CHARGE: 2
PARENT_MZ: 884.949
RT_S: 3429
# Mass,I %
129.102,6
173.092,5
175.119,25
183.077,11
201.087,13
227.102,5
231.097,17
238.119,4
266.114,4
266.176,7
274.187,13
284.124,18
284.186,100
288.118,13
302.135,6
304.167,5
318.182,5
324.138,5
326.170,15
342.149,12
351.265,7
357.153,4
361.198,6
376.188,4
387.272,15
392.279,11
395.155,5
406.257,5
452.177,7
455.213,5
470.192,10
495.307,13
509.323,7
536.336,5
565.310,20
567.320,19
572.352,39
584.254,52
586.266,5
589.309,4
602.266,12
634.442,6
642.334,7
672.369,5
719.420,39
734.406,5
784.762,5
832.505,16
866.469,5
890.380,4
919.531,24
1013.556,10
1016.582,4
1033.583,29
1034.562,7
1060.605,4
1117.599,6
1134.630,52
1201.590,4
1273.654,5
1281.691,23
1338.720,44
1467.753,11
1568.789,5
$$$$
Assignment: EATEGFTNSLFGQIVR
Confidence: 0.99
Formula: C78H121N21O26
Monoisotopic mass: 1767.8792 Da
Backbone bonds with an ion: 13 of 15
Order taken from the database: E1-A2, G12-Q13
Peak labels: 1134.630 -> y10+, 1338.720 -> y12+, 719.420 -> y6+, 572.352 -> y5+, 1033.583 -> y9+, 175.119 -> y1+, 919.531 -> y8+, 1281.691 -> y11+, 284.124 -> b3-H2O+, 231.097 -> int. TE, 832.505 -> y7+, 387.272 -> y3+, 288.118 -> int. TEG, 201.087 -> b2+, 274.187 -> y2+, 1467.753 -> y13+, 183.077 -> b2-H2O+, 470.192 -> b5-H2O+, 302.135 -> b3+, 1117.599 -> y10-NH3+, 318.182 -> int. LFG, 1568.789 -> y14+, 173.092 -> a2+

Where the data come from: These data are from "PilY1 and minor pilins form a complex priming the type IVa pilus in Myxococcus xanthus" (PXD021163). Sample organism: Myxococcus xanthus DK 1622. Sample details: strain: DK1622 derivative. The protein sample was treated with trypsin for digestion. Acquisition instrument: Q Exactive.